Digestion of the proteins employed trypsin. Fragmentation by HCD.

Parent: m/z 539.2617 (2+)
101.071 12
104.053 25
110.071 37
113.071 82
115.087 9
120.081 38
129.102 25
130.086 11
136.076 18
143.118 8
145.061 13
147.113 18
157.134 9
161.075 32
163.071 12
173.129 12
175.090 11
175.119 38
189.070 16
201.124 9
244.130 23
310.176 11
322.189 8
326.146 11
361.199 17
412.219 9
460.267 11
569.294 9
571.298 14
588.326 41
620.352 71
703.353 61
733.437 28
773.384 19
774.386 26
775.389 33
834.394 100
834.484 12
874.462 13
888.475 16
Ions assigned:
175.119,y1
361.199,y2
460.267,y3
588.326,y4
703.353,y5
834.394,y6
145.061,b2
244.130,b3
571.298,y4-NH3
101.071,immonium Q
104.053,immonium M
Best hit: SGVMDQVWR
Assignment confidence: high, 99%
Molecular formula: C46H72N14O14S
Calculated monoisotopic mass: 1076.5073 Da
Precursor error: +1.4 ppm
Explained intensity: 37%
Bonds covered: 7 of 8
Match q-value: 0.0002
Neutral mass: 1076.509 Da
Residues whose order the peaks leave open: S1-G2